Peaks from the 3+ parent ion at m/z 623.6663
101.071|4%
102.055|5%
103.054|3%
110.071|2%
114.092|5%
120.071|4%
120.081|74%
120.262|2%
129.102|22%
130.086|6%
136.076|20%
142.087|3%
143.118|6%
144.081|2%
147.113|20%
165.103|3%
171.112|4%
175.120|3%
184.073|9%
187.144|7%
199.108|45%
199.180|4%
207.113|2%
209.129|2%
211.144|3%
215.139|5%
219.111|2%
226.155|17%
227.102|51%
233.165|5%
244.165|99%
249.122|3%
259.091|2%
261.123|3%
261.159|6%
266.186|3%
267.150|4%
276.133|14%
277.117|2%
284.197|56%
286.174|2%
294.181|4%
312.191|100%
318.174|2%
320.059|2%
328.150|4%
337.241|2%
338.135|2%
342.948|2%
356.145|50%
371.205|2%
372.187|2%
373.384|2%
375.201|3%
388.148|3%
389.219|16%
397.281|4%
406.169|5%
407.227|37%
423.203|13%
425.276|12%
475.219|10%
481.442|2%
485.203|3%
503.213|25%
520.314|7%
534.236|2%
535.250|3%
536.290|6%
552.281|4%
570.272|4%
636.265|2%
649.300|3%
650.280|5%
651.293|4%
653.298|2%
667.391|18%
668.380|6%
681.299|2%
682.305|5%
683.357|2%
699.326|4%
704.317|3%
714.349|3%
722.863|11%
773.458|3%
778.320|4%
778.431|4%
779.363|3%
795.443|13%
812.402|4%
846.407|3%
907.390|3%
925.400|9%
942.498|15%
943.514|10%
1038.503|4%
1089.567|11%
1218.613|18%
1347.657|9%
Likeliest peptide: [+27.9949]-LGLIPEEFFQFLYPK [likely, 80%]; other [long shot, 20%]
Observed mass: 1867.977 Da
Peak assignments: 312.191 (b3); 244.165 (y2); 120.081 (immonium F); 284.197 (a3); 227.102 (int(PE)); 356.145 (int(PEE)); 199.108 (b2); 407.227 (y3); 503.213 (int(PEEF)); 129.102 (y1-H2O); 147.113 (y1); 136.076 (immonium Y); 667.391 (y5); 1218.613 (y9); 226.155 (y2-H2O); 389.219 (y3-H2O); 942.498 (y7); 276.133 (int(FQ)); 423.203 (int(FFQ)); 795.443 (y6); 425.276 (b4); 722.863 (y11^2+); 1089.567 (y8); 1347.657 (y10); 520.314 (y4); 130.086 (y1-NH3); 261.159 (int(FL)); 536.290 (int(FQFL)); 650.280 (int(PEEFF)); 233.165 (int(FL-CO)); 102.055 (immonium E); 114.092 (a1); 552.281 (int(QFLY)); 294.181 (b3-H2O); 171.112 (a2); 570.272 (int(FFQF)); 101.071 (immonium Q); 397.281 (a4); 249.122 (int(EF-CO)); 211.144 (int(IP)); 142.087 (b1); 261.123 (int(YP)); 714.349 (y11-NH3^2+); 338.135 (int(PEE-H2O)); 259.091 (int(EE)); 277.117 (int(EF))

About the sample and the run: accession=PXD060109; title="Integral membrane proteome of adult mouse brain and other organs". Species of origin: Mus musculus. Recorded for this sample: genotype: wild type; material: skeletal muscle; extract: integral membrane fraction (carbonate-extracted); time: adult. Enzymatic digestion was performed using trypsin.